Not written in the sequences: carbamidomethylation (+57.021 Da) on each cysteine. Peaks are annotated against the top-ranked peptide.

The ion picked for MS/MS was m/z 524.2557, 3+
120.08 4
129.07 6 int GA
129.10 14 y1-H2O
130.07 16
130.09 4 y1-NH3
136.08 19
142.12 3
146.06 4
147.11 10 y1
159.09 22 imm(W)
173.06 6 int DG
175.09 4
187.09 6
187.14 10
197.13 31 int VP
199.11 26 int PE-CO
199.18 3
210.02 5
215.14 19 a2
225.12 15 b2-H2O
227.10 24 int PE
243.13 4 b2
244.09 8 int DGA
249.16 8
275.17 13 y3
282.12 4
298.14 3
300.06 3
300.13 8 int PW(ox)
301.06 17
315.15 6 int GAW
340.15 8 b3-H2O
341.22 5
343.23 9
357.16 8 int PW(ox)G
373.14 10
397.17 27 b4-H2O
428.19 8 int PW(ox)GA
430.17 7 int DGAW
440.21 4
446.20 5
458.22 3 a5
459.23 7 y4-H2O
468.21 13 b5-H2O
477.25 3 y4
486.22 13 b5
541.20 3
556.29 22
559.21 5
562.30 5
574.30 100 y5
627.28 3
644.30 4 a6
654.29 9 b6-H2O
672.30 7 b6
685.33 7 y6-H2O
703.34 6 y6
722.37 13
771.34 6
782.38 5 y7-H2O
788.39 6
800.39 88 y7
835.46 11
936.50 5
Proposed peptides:
1. EIDGAWVPEPW(ox)GAK | moderate
Measured neutral mass: 1569.745 Da

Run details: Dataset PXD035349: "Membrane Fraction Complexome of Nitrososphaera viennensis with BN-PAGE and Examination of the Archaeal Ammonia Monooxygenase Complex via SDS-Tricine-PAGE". Taxonomy: Nitrososphaera viennensis EN76. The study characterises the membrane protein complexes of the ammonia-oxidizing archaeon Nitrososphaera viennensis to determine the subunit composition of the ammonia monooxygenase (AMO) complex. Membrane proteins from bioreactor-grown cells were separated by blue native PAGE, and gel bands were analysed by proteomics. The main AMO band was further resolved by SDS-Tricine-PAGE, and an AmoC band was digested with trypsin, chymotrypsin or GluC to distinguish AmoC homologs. Sample conditions: strain: EN76; material: membrane fraction; medium: freshwater medium with ammonium chloride and pyruvate; setting: continuous bioreactor culture; extract: n-dodecyl-beta-D-maltoside solubilised membrane proteins, gel bands. The protein sample was treated with trypsin for digestion. Analysis was carried out on Q Exactive HF. The peak lists were processed by MaxQuant, which moves fragments of known charge to their 1+ m/z.